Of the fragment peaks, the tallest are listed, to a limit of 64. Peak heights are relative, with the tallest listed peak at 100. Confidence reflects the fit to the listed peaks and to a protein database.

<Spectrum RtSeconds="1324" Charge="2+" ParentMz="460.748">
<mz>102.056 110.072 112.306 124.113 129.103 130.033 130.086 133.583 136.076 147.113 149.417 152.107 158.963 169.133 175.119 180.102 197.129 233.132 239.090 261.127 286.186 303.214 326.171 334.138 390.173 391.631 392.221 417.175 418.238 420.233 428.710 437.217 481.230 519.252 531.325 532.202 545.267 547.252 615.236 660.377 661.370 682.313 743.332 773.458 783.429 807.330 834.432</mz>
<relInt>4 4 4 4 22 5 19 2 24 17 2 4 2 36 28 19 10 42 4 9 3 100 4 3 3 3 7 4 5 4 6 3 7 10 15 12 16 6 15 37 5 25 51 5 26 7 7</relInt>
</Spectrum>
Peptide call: M(ox)IELDKR
Match confidence: 99%
Intensity explained: 41%; From protein: Small ribosomal subunit protein bS6 (rpsF, S5ZMW9); Residues: 64-70; Observed mass: 919.481 Da; Stretches of unproven order: none
Ions assigned:
102.056 → E immonium
175.119 → y1
197.129 → b2-CH4SO
233.132 → a2
261.127 → b2
286.186 → y2-NH3
303.214 → y2
326.171 → b3-CH4SO
390.173 → b3
418.238 → y3
531.325 → y4
660.377 → y5
773.458 → y6

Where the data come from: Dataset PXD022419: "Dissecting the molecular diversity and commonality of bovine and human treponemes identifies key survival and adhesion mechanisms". Sample conditions: organism: Treponema pedis; material: cell pellet. Enzyme used for proteolysis: trypsin. The measurements were made on Q Exactive.